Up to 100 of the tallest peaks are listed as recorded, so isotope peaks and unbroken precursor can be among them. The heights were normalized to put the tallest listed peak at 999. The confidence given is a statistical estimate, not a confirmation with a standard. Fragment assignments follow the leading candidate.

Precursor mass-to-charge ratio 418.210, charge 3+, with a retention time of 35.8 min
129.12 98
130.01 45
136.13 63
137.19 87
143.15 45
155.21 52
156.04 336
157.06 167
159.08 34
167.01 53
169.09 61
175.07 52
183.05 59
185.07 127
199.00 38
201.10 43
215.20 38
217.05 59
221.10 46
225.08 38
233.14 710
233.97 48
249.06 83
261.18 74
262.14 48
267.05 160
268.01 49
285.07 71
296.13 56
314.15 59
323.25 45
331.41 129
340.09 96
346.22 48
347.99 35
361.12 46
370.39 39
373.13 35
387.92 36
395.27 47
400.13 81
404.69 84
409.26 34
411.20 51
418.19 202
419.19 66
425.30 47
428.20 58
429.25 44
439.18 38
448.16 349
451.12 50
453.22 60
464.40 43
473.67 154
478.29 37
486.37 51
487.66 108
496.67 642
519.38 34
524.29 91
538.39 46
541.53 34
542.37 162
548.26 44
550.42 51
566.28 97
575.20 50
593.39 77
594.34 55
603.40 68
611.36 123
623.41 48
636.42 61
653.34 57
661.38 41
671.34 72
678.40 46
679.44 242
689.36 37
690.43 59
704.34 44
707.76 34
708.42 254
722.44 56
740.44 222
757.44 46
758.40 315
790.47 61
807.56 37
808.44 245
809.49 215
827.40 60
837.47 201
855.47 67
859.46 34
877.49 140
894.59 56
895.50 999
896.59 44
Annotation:
- y1+ +H, 156.04
- y2+ +E, 285.07
- y3+ +D, 400.13
- y4+ +R[+10.0083], 566.28
- y5+ +L, 679.44
- y5++, 340.09
- y6+ +E, 808.44
- y6++, 404.69
- y7+ +S, 895.50
- y7++, 448.16
- y8++ +P, 496.67
- b2+ +FL, 261.18
- y4-H2O+, 548.26
- y7-H2O+, 877.49
- a2+, 233.14
- y7+ 13C, 896.59
Putative peptide: FLPSELR[+10.0083]DEH
Match confidence: very high, 99%
Modifications: a heavy SILAC label on R7 | Calculated mass: 1251.6123 Da | Matched intensity: 41% | Bond coverage: 8 of 9 | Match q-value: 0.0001 | Taxon: Homo sapiens | Measured neutral mass: 1251.608 Da

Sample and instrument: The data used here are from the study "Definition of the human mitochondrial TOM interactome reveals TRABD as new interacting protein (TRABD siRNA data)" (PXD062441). Taxonomy: Homo sapiens. Sample conditions: strain: HEK293 Flp-In T-REx; material: whole cell lysate; medium: SILAC DMEM high glucose with 10% dialyzed FBS; time: 72 h after siRNA transfection; silac mix: TRABD siRNA versus non-targeting siRNA. Enzyme: trypsin. Which instrument and fragmentation? Orbitrap Ascend and HCD. MS2 resolution: low (0.5 m/z tolerance).